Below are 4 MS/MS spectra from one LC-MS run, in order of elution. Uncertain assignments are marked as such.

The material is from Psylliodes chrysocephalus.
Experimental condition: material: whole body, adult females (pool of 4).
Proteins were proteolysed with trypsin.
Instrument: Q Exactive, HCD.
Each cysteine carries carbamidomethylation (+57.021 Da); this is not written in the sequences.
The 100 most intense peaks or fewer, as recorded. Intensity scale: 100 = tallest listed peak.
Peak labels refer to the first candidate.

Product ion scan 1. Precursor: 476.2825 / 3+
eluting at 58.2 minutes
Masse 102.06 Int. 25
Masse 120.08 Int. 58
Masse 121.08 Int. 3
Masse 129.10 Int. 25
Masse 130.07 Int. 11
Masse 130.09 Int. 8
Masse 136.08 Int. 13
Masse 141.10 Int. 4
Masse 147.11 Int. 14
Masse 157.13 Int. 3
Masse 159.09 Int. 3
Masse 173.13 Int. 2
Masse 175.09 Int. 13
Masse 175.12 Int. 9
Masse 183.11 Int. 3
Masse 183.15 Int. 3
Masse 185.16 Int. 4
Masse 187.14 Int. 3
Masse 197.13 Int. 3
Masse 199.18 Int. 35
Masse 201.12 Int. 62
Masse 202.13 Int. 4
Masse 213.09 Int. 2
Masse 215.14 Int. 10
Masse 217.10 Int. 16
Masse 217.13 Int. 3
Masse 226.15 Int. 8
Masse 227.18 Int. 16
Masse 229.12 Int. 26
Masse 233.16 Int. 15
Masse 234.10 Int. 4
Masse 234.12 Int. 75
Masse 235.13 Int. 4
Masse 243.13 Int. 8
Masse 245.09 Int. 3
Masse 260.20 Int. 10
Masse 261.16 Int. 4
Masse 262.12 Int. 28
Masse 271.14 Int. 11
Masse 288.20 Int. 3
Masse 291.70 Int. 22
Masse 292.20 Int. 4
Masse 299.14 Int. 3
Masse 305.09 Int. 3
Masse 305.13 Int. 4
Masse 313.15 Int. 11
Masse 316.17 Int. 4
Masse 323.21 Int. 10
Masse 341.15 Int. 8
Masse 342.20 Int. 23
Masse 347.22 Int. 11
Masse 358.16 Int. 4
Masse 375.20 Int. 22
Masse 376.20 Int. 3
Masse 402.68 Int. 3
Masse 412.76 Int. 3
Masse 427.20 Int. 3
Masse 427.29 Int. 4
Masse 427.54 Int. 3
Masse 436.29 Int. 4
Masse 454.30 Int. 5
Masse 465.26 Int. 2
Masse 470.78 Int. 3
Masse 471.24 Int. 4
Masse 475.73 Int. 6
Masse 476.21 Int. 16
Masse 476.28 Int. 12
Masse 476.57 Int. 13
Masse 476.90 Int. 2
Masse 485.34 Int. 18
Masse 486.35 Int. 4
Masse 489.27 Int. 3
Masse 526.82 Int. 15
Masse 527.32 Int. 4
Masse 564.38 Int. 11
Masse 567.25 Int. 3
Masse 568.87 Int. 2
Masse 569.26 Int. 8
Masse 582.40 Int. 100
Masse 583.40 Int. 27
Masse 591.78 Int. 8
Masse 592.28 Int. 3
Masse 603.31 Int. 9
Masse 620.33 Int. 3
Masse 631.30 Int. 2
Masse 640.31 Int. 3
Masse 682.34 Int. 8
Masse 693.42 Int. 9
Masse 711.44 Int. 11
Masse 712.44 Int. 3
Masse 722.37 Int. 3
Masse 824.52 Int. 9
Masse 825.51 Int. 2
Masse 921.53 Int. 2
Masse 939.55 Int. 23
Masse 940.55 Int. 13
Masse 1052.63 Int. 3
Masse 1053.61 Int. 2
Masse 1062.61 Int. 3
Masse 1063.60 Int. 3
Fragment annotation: {"147.11": "y(1) +K", "260.20": "y(2) +L", "485.34": "y(4) +PK", "582.40": "y(5) +P", "291.70": "y(5)++", "711.44": "y(6) +E", "824.52": "y(7) +I", "412.76": "y(7)++", "939.55": "y(8) +D", "1052.63": "y(9) +L", "526.82": "y(9)++", "262.12": "b(2) +NF", "375.20": "b(3) +L", "603.31": "b(5) +LD", "129.10": "y(1)-H2O", "130.09": "y(1)-NH3", "693.42": "y(6)-H2O", "347.22": "y(6)-H2O++", "921.53": "y(8)-H2O", "245.09": "b(2)-NH3", "234.12": "a(2)", "476.28": "p+++", "199.18": "internal LL-CO", "201.12": "internal LD-CO", "215.14": "internal IE-CO", "226.15": "internal PK", "227.18": "internal LL", "229.12": "internal LD", "233.16": "internal FL-CO", "243.13": "internal IE", "261.16": "internal FL", "323.21": "internal PPK", "342.20": "internal LLD", "358.16": "internal DIE", "436.29": "internal PPKL", "471.24": "internal LDIE", "489.27": "internal FLLD", "102.06": "immonium E", "120.08": "immonium F", "121.08": "immonium F 13C", "202.13": "internal LD-CO 13C", "235.13": "a(2) 13C", "292.20": "y(5)++ 13C", "486.35": "y(4) 13C", "527.32": "y(9)++ 13C", "583.40": "y(5) 13C", "712.44": "y(6) 13C", "825.51": "y(7) 13C"}
First choice: NFLLDIEPPKLK [near certain]
Chemical formula: C68H111N15O18 | Share of listed intensity explained: 74% | Backbone bonds with an ion: 9 of 11 | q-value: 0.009 | Protein match: Uncharacterized protein (PSYICH_LOCUS7876, A0A9P0CZ20) | Taxon: Psylliodes chrysocephalus

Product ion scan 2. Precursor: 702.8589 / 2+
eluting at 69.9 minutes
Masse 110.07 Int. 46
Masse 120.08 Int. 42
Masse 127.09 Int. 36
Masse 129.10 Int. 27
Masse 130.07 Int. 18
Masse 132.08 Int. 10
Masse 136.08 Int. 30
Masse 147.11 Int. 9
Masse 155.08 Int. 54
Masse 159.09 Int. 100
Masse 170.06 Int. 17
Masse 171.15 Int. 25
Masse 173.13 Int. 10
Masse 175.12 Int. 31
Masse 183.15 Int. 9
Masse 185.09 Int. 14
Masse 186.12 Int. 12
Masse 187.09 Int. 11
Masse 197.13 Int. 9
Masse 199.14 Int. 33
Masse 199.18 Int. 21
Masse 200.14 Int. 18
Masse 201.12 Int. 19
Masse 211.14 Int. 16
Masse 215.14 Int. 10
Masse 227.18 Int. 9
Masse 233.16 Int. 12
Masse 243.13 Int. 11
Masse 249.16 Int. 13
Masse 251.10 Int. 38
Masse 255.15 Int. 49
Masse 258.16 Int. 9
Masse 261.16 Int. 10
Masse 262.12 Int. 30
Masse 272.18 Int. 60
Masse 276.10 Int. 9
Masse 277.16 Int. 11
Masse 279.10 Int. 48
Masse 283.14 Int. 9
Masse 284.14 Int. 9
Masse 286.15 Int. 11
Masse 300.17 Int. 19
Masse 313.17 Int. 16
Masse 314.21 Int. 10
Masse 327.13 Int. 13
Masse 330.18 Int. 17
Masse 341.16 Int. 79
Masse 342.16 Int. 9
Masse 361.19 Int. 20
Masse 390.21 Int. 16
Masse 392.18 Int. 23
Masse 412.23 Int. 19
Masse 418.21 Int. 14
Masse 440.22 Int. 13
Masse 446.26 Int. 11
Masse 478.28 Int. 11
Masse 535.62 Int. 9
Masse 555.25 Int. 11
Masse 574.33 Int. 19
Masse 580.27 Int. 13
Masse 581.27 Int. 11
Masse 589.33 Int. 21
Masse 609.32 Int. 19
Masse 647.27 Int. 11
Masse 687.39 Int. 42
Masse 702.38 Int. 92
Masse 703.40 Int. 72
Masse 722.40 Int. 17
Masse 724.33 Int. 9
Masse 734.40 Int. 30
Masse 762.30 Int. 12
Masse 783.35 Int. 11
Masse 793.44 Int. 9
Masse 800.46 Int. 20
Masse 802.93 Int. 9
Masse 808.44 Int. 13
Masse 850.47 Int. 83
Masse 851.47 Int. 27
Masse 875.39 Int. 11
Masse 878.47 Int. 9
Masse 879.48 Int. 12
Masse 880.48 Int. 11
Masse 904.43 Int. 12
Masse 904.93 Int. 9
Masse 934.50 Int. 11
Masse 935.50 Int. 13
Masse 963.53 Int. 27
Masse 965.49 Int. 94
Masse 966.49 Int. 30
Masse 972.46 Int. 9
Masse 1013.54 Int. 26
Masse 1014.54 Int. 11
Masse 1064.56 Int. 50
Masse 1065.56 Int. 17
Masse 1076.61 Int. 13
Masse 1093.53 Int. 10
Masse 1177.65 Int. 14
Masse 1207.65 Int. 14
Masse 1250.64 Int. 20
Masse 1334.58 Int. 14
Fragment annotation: {"175.12": "y(1) +R", "478.28": "y(4) +GFV", "609.32": "y(5) +M", "722.40": "y(6) +I", "793.44": "y(7) +A", "850.47": "y(8) +G", "965.49": "y(9) +D", "1064.56": "y(10) +V", "1250.64": "y(11) +W", "155.08": "b(2) +GP", "341.16": "b(3) +W", "440.22": "b(4) +V", "555.25": "b(5) +D", "127.09": "a(2)", "313.17": "a(3)", "412.23": "a(4)", "120.08": "immonium F", "159.09": "immonium W", "342.16": "b(3) 13C", "851.47": "y(8) 13C", "966.49": "y(9) 13C", "1065.56": "y(10) 13C"}
First choice: GPWVDGAIMGFVR [near certain]
Chemical formula: C65H97N17O16S | Share of listed intensity explained: 35% | Backbone bonds with an ion: 9 of 12 | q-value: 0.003 | Protein match: Signal transducer and activator of transcription (PSYICH_LOCUS9537, A0A9P0CTA4) | Taxon: Psylliodes chrysocephalus

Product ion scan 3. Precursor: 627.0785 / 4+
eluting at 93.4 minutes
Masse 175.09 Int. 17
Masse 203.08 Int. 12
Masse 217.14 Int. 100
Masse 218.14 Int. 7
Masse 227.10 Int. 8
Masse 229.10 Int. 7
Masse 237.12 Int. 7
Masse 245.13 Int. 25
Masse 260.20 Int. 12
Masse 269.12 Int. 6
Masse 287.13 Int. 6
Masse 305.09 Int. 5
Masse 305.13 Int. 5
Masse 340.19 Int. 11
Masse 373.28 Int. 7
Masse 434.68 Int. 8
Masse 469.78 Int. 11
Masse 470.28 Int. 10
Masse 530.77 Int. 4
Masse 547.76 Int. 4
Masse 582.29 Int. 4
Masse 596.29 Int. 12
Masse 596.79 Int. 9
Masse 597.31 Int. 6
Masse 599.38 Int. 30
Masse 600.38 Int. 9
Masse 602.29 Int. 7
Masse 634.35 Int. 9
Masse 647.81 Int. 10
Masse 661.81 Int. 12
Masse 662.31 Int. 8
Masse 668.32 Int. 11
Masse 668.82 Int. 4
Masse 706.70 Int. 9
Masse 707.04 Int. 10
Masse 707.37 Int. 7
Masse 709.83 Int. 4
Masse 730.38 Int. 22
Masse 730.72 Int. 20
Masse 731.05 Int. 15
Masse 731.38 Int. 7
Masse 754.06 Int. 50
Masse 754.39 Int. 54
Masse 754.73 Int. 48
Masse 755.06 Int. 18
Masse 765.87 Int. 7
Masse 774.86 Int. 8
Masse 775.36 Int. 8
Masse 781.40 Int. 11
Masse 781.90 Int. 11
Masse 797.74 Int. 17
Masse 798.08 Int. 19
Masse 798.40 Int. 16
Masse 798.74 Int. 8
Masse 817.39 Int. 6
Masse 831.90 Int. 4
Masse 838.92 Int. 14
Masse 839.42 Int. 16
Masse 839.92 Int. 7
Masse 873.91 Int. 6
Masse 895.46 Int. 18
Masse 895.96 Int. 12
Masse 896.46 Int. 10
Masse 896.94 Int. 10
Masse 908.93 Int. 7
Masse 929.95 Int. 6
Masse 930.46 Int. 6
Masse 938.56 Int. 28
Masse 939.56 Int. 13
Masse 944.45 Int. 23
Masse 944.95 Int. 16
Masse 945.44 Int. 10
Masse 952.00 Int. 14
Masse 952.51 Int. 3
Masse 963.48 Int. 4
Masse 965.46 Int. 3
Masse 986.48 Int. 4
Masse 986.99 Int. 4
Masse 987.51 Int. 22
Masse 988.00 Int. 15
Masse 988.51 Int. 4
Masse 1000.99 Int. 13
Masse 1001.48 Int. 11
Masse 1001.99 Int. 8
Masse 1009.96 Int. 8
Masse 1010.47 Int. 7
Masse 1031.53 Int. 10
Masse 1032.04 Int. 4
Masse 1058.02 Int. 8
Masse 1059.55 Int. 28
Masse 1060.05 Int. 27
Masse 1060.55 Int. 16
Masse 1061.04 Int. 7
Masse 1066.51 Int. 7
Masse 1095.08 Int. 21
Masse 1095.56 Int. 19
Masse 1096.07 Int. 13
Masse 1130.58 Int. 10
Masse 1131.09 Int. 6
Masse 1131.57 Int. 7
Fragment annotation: none
First choice: unidentified

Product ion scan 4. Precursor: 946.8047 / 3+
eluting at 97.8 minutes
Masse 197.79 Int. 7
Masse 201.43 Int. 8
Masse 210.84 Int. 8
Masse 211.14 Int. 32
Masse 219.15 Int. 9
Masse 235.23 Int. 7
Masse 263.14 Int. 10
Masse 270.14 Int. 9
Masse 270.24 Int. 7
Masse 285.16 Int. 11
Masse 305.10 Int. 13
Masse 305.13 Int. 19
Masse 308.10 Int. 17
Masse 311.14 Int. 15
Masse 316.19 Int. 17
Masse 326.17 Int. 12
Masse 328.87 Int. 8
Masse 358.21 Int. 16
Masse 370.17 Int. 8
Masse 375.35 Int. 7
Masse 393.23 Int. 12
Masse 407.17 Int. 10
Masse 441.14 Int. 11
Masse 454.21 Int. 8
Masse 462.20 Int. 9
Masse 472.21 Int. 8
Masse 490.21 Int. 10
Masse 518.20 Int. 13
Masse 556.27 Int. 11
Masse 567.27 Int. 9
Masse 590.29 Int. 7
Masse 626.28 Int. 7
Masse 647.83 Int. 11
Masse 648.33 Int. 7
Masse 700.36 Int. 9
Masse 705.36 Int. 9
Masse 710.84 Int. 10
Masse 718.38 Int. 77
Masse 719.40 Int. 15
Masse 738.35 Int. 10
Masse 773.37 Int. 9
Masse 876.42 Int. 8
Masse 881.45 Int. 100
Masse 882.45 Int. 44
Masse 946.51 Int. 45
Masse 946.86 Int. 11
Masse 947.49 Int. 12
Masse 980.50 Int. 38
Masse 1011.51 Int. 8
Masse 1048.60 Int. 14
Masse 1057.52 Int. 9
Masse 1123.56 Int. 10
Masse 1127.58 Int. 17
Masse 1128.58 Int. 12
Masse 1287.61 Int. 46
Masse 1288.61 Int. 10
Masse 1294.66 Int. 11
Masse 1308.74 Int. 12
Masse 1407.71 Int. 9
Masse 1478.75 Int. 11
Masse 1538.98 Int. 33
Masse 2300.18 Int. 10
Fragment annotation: none
First choice: no confident match